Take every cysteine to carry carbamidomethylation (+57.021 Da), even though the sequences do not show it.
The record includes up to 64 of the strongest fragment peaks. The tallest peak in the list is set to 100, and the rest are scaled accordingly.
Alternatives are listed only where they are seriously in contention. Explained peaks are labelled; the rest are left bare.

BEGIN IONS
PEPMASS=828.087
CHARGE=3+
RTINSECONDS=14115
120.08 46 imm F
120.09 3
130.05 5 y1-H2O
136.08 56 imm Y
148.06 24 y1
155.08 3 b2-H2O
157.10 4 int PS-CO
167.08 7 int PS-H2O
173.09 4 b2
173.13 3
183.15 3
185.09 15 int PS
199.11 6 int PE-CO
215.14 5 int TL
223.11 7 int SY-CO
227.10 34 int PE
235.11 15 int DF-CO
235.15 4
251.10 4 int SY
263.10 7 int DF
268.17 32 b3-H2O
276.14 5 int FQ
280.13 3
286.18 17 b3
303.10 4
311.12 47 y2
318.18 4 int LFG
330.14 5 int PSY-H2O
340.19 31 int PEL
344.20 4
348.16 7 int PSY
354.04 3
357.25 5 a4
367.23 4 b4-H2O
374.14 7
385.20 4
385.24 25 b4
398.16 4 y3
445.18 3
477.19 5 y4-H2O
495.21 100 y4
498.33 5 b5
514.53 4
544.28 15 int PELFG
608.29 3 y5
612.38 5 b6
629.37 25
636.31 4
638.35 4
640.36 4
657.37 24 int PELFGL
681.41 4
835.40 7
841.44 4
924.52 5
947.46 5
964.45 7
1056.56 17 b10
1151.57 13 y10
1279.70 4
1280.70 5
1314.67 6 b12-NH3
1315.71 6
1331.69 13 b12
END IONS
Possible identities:
#1 ATLVLNSLQ(+0.98)DFQPELFGLPSYE - 75%
#2 ATLVLN(+0.98)SLQDFQPELFGLPSYE - 20%
Protein: Pseudouridine-5'-phosphatase (PUDP, Q08623)
Species: Homo sapiens
Precursor neutral mass: 2481.239 Da

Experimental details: This sample is of Homo sapiens origin. The sample: material: cultured cells; health: ovarian cancer; strain: OVAS; method: spike-in SILAC, Q Exactive. How were the ions fragmented? By HCD.